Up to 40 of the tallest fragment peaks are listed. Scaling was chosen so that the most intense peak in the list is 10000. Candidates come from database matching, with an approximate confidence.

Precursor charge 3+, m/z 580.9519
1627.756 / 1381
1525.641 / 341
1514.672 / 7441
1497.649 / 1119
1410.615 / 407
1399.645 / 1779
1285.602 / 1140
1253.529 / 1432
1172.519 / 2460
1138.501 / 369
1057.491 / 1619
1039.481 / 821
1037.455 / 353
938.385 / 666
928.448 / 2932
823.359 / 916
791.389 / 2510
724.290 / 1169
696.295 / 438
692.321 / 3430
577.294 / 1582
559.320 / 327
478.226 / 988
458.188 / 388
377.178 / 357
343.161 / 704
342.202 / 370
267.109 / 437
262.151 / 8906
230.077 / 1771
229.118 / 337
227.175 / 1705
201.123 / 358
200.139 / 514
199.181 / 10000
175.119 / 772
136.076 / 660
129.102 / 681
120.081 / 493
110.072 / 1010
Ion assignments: 175.119 -> y1 +R | 262.151 -> y2 +S | 377.178 -> y3 +D | 478.226 -> y4 +T | 577.294 -> y5 +V | 692.321 -> y6 +D | 791.389 -> y7 +V | 928.448 -> y8 +H | 1057.491 -> y9 +E | 1172.519 -> y10 +D | 1285.602 -> y11 +L | 1399.645 -> y12 +N | 1514.672 -> y13 +D | 1627.756 -> y14 +I | 227.175 -> b2 +LI | 342.202 -> b3 +D | 1039.481 -> y9-18 | 1497.649 -> y13-17 | 199.181 -> a2 | 201.123 -> internal-VT | 229.118 -> internal-ID | 230.077 -> internal-DN | 267.109 -> internal-EH | 343.161 -> internal-IDN | 458.188 -> internal-DNLD | 110.072 -> Imm-H
First choice: LIDNLDEHVDVTDSR
Est. probability: 99%
Could also be: n/a
Mods: none; Precursor mass error: +0.7 ppm; Bonds covered: 14 of 14; Observed mass: 1739.834 Da

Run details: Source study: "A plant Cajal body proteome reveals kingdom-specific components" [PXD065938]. Sample organism: Nicotiana benthamiana. The sample: material: leaf; extract: streptavidin-enriched biotinylated proteins; treatment: biotin labelling; method: Q Exactive HF, top7; pooled peak list. Digestion protease: trypsin. Processing: isotope clusters collapsed and converted to charge 1; other peaks left as measured.